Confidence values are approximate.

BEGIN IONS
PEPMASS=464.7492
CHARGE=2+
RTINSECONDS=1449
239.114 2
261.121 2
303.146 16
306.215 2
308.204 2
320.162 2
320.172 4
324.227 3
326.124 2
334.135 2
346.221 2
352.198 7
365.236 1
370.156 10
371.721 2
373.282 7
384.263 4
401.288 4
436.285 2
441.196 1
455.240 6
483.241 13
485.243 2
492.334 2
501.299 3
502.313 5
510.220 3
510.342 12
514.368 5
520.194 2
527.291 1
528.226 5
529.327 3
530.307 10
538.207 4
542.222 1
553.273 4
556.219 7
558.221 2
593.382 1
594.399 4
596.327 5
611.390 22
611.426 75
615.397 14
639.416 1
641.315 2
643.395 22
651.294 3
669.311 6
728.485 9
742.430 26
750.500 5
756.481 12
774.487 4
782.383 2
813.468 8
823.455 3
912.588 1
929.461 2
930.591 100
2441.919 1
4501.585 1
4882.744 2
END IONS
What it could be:
* DAMTHLIK (99%)
Theoretical neutral mass: 927.4848 Da
Intensity explained: 21%
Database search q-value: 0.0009
Precursor neutral mass: 927.484 Da
Residues the ladder does not order: none
Explained peaks: 742.43 -> y6, 611.39 -> y5, 510.34 -> y4, 813.47 -> y7, 556.22 -> b5, 373.28 -> y3, 669.31 -> b6, 528.23 -> a5, 538.21 -> b5-H2O, 651.29 -> b6-H2O, 371.72 -> y6++, 782.38 -> b7, 492.33 -> y4-H2O, 593.38 -> y5-H2O

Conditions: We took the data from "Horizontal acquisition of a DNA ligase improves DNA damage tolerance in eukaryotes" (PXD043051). The sample material stems from Adineta vaga. Conditions of this sample: material: whole animal soluble protein extract. Proteolysis: trypsin. Note that the instrument was timsTOF Pro.